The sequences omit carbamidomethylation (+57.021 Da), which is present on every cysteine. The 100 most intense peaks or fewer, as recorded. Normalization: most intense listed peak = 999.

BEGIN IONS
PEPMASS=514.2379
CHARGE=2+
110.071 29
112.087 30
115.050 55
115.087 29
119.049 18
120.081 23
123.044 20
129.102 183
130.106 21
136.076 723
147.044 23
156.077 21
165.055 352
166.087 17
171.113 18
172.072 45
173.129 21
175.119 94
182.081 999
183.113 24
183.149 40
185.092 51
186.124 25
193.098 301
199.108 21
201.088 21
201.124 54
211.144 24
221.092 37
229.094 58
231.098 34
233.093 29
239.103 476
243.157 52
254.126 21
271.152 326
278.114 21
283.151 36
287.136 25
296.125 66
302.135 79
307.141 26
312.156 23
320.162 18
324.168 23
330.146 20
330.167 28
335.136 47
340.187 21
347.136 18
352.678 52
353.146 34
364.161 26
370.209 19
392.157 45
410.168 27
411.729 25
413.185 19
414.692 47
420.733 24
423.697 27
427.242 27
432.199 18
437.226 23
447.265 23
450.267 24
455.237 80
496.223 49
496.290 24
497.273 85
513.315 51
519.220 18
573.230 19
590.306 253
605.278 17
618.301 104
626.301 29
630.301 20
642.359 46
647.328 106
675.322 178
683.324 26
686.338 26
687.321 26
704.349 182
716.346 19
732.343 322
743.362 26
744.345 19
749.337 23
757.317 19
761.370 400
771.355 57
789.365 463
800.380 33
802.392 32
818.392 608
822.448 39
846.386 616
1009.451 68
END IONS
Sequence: GGRPSYGGGGY - high
Mods: none | Precursor mass error: +9.1 ppm | Bonds covered: 8 of 10 | Source protein: PERMeable eggshell (perm-4, O44144) | Order not shown by the fragments: P4-S5
Peak assignments:
imm R-NH3 112.09
b2 115.05
imm Y 136.08
internal GGG 172.07
y1 182.08
internal PS 185.09
y2-H2O 221.09
internal GGGG 229.09
y2 239.10
a3 243.16
b3-NH3 254.13
b3 271.15
y3-H2O 278.11
y3 296.13
y4-H2O 335.14
y4 353.15
y5 410.17
b10-H2O++ 414.69
b10++ 423.70
a5 427.24
b5-H2O 437.23
b5 455.24
internal PSYGGG 519.22
y6 573.23
a6 590.31
b6 618.30
a7 647.33
b7 675.32
a8 704.35
b8 732.34
y8 757.32
a9 761.37
b9-H2O 771.36
b9 789.37
a10 818.39
b10 846.39

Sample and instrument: The sample material stems from Caenorhabditis elegans. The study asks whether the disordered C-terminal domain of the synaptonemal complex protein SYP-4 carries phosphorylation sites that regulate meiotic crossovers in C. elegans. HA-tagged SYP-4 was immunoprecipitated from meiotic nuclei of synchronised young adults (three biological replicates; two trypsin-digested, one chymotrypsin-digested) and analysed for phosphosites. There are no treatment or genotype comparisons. Sample conditions: strain: syp-4::ha(ie29); gfp::cosa-1(meIs8); genotype: HA-tagged SYP-4, GFP-tagged COSA-1; material: meiotic nuclei from germline; time: young adult (48 hours after L1); medium: peptone-enriched nematode growth medium with E. coli OP50; treatment: bait: anti-HA antibody (SYP-4::HA); extract: anti-HA immunoprecipitation, in-gel digestion. Protease: chymotrypsin.